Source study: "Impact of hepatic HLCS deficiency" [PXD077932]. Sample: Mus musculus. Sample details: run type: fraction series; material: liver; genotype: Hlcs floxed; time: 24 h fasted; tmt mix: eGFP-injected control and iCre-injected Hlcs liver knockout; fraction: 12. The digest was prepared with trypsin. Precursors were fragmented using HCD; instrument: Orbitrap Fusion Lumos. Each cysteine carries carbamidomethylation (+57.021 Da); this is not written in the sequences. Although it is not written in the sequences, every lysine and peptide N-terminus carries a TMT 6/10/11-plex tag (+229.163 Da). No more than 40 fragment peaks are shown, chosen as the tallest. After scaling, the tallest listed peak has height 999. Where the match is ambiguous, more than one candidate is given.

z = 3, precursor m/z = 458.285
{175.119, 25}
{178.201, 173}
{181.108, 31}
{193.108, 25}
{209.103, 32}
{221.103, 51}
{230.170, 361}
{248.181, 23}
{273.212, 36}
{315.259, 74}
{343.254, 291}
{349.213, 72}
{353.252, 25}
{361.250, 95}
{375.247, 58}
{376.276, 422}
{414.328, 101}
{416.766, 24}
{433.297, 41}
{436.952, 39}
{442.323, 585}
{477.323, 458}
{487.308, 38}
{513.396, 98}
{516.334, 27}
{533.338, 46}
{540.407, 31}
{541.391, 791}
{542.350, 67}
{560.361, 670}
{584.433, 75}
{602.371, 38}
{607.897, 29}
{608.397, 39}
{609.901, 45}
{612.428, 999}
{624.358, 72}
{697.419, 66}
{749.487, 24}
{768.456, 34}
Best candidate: LVVAHM[Oxidation]TK (99%)
PTMs: oxidation on M6
Elemental formula: C56[13C]8H111N13[15N]2O15S
Explained intensity: 85%
Bond coverage: 7 of 7
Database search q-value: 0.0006
Protein's organism: Mus musculus
Observed mass: 1371.833 Da
Marked peaks: 181.108 is AH-CO internal; 209.103 is AH internal; 230.170 is whole tag; 315.259 is a1+; 343.254 is b1+; 375.247 is b5++; 376.276 is y1+; 414.328 is a2+; 436.952 is parent-CH4SO+++; 442.323 is b2+; 477.323 is y2+; 513.396 is a3+; 541.391 is b3+; 560.361 is y3-CH4SO+; 584.433 is a4+; 612.428 is b4+; 624.358 is y3+; 697.419 is y4-CH4SO+; 749.487 is b5+; 768.456 is y5-CH4SO+